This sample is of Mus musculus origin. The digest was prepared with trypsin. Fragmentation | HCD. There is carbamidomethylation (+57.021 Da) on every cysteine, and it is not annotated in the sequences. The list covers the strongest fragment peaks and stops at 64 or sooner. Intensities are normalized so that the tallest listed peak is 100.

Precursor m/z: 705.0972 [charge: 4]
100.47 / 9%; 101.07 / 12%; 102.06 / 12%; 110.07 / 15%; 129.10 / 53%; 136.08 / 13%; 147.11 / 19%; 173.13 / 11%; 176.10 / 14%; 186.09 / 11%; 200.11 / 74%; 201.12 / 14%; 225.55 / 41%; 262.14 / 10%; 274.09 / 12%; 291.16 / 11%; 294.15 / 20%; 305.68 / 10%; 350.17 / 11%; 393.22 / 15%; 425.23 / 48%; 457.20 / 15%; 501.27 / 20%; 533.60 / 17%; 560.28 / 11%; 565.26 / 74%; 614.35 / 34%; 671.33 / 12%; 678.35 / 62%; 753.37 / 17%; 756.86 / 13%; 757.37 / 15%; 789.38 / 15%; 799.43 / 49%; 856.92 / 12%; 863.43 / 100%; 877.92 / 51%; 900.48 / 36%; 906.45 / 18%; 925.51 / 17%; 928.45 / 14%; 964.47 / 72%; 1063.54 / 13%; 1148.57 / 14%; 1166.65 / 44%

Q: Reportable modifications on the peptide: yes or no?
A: Yes - carbamylation on the N-terminus and oxidation on M25.

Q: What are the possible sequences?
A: (+43.01)-RPQPSGSKEDKDGSLEVTGQLGDVM(+15.99)K
Conf.: 85%
Other possibilities: nothing close

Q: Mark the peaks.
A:
  101.07 immonium Q
  102.06 immonium E
  129.10 y1-H2O
  147.11 y1
  173.13 internal-SL-CO
  186.09 internal-GQ
  200.11 b1
  201.12 internal-SL
  294.15 y2
  393.22 y3
  425.23 b3
  501.27 y5-CH4SO
  565.26 y5
  614.35 y6-CH4SO
  671.33 b19^3
  678.35 y6
  753.37 b7
  756.86 b14^2
  789.38 y7-NH3
  799.43 y8-CH4SO
  863.43 y8
  877.92 b16^2
  900.48 y9-CH4SO
  964.47 y9
  1063.54 y10
  1148.57 y22^2

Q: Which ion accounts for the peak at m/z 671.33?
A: m/z 671.33, ion b19^3, the first 19 residues (RPQPSGSKEDKDGSLEVTG), charge 3+.

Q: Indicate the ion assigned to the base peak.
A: The ion y8 accounts for m/z 863.43: the last 8 residues (GQLGDVMK), charge 1+.

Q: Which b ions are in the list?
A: b1, b3, b7, b14, b16 and b19.

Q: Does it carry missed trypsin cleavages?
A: The number of missed sites is 2: after K8 and K11.